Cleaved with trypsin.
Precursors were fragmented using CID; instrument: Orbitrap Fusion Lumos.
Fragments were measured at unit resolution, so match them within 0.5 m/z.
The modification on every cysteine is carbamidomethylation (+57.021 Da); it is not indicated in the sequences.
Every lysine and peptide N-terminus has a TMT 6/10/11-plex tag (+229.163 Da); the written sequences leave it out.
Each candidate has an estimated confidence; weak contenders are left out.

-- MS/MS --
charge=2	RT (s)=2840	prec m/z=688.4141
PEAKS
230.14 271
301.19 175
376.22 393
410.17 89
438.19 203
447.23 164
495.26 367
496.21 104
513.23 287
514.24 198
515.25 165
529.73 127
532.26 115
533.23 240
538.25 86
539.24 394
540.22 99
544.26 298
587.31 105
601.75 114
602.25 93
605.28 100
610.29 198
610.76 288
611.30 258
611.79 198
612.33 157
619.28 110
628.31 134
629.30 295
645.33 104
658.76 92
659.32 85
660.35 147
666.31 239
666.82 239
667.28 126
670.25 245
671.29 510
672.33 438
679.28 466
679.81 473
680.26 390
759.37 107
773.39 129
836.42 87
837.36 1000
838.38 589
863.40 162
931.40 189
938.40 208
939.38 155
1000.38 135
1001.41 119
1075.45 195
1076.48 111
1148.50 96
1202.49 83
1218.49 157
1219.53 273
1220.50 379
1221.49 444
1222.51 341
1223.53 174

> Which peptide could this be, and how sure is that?
AHTPQVHK
Confidence in the match: 98%

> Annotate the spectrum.
376.22  y1
513.23  y2
612.33  y3
837.36  y5
938.40  y6
1075.45  y7
538.25  y7 2+
301.19  b1
438.19  b2
539.24  b3
863.40  b6
1000.38  b7
495.26  y2-H2O
410.17  a2
679.81  prec-H2O 2+
540.22  b3 M+1
838.38  y5 M+1
939.38  y6 M+1
1076.48  y7 M+1